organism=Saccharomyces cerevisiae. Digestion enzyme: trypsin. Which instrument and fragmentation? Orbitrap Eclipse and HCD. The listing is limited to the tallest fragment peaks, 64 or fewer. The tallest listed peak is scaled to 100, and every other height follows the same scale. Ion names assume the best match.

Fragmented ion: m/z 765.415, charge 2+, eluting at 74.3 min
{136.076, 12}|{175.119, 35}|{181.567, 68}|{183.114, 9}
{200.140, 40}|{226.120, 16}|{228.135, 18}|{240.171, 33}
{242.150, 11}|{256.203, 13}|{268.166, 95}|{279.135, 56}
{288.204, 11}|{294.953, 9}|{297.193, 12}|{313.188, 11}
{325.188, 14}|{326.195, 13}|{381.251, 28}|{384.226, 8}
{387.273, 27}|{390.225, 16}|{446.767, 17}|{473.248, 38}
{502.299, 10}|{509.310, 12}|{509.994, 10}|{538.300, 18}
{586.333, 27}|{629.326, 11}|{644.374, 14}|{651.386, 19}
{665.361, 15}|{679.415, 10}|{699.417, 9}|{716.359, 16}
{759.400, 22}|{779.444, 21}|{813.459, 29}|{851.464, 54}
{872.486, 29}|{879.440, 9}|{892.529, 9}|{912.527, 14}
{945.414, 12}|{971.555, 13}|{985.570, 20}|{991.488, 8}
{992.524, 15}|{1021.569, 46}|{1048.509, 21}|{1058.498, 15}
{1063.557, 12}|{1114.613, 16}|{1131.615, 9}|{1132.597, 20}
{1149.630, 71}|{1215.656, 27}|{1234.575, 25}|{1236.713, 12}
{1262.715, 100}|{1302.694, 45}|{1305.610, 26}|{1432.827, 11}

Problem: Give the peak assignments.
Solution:
175.119 y(1)
288.204 y(2)
644.374 y(5)
759.400 y(6)
872.486 y(7)
985.570 y(8)
1114.613 y(9)
1215.656 y(10)
1302.694 y(11)
228.135 b(2)
200.140 a(2)

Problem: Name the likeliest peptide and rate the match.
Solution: NLSTELLDENLLR
Reliability: almost certain, 99%

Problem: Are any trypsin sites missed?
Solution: None present.

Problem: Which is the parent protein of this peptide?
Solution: U4/U6 snRNA-associated-splicing factor PRP24 (PRP24, P49960), residues 216 to 228.

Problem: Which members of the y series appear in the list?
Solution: y1, y2, y5, y6, y7, y8, y9, y10 and y11.

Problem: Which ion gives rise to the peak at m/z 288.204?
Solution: m/z 288.204 is due to y(2), that is, the last 2 residues (LR), charge 1+.